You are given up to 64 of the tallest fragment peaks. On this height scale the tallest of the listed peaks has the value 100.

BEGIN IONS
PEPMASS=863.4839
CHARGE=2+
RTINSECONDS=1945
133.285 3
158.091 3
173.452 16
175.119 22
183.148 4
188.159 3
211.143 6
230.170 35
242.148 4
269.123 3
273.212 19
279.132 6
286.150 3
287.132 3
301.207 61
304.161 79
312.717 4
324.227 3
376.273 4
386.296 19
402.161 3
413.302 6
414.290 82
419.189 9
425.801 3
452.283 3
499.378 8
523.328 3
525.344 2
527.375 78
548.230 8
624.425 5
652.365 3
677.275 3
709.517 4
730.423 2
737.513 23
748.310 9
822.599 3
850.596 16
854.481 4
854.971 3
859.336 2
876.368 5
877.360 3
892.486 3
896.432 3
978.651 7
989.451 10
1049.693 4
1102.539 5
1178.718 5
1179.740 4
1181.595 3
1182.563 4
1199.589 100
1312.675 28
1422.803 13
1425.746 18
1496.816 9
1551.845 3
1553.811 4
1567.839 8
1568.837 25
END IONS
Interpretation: [+229.1629]-AILPILQAEEDER
Certainty: 99%
Mods: a TMT 6/10/11-plex tag on the N-terminus
Error: +1.2 ppm
Intensity explained: 86%
Observed mass: 1724.953 Da
Ion assignments: 158.091: y1-NH3+ | 175.119: y1+ | 183.148: int. LP-CO | 211.143: int. LP | 230.170: tag ion | 242.148: int. LQ | 273.212: a1+ | 286.150: y2-H2O+ | 287.132: y2-NH3+ | 301.207: b1+ | 304.161: y2+ | 324.227: int. ILP | 386.296: a2+ | 402.161: y3-NH3+ | 414.290: b2+ | 419.189: y3+ | 452.283: int. PILQ | 499.378: a3+ | 527.375: b3+ | 548.230: y4+ | 624.425: b4+ | 652.365: int. PILQAE | 677.275: y5+ | 709.517: a5+ | 737.513: b5+ | 748.310: y6+ | 822.599: a6+ | 850.596: b6+ | 854.481: prec-H2O++ | 854.971: prec-NH3++ | 859.336: y7-NH3+ | 876.368: y7+ | 978.651: b7+ | 989.451: y8+ | 1049.693: b8+ | 1102.539: y9+ | 1182.563: y10-NH3+ | 1199.589: y10+ | 1312.675: y11+ | 1422.803: b11+ | 1425.746: y12+ | 1551.845: b12+

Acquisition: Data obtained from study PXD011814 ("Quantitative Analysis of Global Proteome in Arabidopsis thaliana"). Derived from Arabidopsis thaliana. Cleaved with trypsin. Fragment spectra were generated by HCD and measured on Q Exactive.